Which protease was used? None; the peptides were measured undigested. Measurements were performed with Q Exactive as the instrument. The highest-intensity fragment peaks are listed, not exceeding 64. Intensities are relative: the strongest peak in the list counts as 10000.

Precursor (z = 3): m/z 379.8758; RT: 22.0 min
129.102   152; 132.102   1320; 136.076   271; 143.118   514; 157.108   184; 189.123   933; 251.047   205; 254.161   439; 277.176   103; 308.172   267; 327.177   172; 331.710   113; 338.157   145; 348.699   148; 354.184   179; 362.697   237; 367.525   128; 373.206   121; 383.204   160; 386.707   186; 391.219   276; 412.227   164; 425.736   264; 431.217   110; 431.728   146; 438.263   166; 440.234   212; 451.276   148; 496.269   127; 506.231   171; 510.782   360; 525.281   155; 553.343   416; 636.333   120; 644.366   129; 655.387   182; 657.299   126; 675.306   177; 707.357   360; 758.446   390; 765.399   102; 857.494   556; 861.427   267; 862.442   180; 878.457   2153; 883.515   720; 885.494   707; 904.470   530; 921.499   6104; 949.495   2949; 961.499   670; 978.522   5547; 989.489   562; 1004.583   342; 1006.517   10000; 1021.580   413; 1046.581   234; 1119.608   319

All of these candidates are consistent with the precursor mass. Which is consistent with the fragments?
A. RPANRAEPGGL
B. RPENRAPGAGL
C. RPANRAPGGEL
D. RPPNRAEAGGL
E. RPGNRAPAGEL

B - RPENRAPGAGL. Looking at matched b and y ions, we get 5 for A, 9 for B, 3 for C, 5 for D and 3 for E.

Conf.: 99%
Assignments:
y1	132.102
y2	189.123
b2	254.161
b3	383.204
b5 2+	327.177
b6 2+	362.697
b8	878.457
b9	949.495
b10	1006.517
b6-NH3	707.357
b6-NH3 2+	354.184
b8-NH3	861.427
b8-NH3 2+	431.217
b10-NH3	989.489
a9	921.499
a10	978.522